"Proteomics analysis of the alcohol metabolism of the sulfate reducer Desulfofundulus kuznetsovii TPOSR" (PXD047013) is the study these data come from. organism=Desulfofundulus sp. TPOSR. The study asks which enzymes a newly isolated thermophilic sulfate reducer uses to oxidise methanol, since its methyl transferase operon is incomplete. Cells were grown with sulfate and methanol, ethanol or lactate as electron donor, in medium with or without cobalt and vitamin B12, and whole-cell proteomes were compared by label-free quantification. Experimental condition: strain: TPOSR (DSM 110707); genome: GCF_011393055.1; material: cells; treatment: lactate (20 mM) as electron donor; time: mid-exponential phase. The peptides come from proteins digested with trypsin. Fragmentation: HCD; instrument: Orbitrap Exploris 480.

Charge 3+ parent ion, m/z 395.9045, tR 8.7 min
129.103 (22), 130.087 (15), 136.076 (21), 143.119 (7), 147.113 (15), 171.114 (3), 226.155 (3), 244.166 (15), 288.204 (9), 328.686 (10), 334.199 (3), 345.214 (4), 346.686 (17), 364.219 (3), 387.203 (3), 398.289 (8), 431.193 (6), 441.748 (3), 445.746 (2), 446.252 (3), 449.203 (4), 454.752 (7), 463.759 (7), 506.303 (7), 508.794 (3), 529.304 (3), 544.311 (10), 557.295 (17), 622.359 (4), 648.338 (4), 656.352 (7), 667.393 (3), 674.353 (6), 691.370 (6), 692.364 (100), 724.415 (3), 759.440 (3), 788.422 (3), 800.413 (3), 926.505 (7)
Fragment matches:
ion	m/z
y(1)-H2O	129.103
y(1)-NH3	130.087
y(1)	147.113
b(3)	398.289
b(9)^2	463.759
b(9)-H2O^2	454.752
y(10)-H2O^2	506.303
b(9)	926.505
y(7)	691.370
b(6)	667.393
b(6)^2	334.199
y(8)	788.422
Assignment: RLKPGDTTGIK
Confidence: near certain, 99%
Mods: none
Mass error: +3.3 ppm
Bond coverage: 5 of 10
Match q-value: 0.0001
Precursor neutral mass: 1184.692 Da
Residues whose order the peaks leave open: R1-K3, G5-D6, T7-G9